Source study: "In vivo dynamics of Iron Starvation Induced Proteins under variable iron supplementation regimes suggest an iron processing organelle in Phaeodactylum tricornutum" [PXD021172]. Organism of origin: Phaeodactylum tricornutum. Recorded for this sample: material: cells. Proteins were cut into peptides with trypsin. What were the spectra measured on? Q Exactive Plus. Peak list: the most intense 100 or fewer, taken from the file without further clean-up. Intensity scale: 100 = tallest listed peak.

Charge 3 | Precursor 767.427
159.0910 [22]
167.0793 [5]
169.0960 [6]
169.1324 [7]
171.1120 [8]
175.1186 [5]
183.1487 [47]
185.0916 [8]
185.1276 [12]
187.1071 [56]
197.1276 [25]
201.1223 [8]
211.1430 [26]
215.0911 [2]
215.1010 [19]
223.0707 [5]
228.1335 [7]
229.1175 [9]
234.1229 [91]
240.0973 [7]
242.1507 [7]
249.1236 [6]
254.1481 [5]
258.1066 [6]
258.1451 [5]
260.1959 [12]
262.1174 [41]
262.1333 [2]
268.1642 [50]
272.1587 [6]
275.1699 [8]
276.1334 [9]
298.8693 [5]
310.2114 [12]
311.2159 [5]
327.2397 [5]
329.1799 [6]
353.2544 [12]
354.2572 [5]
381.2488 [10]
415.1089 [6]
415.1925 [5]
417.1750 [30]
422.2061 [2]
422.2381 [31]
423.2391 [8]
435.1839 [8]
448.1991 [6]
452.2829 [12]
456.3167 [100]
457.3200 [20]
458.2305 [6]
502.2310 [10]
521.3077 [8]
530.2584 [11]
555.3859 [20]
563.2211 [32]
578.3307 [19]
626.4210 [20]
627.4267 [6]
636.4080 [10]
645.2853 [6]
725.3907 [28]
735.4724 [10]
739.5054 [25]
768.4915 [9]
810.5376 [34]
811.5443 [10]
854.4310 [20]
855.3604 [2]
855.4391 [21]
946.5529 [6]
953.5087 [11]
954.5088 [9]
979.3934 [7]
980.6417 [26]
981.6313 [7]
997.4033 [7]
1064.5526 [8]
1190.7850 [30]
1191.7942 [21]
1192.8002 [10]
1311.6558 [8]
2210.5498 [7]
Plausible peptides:
1. (+57.02)-GFWDPSYSIPLGIALAVPVLK (confidence 0.75)
Neutral mass: 2299.259 Da
Annotation: y2 +LK at 260.20, y4 +PV at 456.32, y5 +V at 555.39, y6 +A at 626.42, y7 +L at 739.51, y8 +A at 810.54, y10 +GI at 980.64, y12 +PL at 1190.79, b2 +(+57.02)-GF at 262.12, b3 +W at 448.20, b4 +D at 563.22, b8 at 997.40, b8-H2O at 979.39, a2 at 234.12, int PS-H2O at 167.08, int VP-CO at 169.13, int LG at 171.11, int IP-CO at 183.15, int PS at 185.09, int IA at 185.13, int VP at 197.13, int SI at 201.12, int IP at 211.14, int GIA at 242.15, int PLG at 268.16, int PVL at 310.21, int IPLG at 381.25, int PSYS at 435.18, int PLGIA at 452.28, imm W at 159.09, int PVL iso1 at 311.22, y4 iso1 at 457.32, y6 iso1 at 627.43, y8 iso1 at 811.54, y12 iso1 at 1191.79, y12 iso2 at 1192.80